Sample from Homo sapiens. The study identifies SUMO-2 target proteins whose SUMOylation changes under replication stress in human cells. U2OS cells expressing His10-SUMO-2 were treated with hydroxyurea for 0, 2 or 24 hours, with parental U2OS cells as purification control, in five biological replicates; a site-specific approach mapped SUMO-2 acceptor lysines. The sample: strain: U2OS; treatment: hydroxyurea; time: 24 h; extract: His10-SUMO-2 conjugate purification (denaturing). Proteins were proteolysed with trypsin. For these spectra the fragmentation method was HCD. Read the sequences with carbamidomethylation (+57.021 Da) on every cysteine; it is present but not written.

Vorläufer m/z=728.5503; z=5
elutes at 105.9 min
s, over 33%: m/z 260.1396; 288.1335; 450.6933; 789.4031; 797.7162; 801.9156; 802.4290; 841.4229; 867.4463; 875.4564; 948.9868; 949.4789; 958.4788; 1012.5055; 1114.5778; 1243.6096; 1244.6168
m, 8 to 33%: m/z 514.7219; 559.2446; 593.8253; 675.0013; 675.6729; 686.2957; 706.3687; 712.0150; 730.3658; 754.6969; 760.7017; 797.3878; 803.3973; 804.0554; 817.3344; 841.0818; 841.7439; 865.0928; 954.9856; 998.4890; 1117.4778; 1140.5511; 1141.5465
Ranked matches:
- QEELDAMTQALQEQDSAFGAVHAQMHAAVGQLGR isolated at M+1	60%
Neutral mass: 3637.715 Da (M+1 peak)
Fragment annotation:
675.00: y(20)^3
686.30: b(6)
760.70: y(22)^3
801.92: y(16)^2
803.40: y(23)^3
817.33: b(7)
841.08: y(24)^3
841.42: y(24)^3 isotope
875.46: y(17)^2
1117.48: b(10)
1140.55: y(22)^2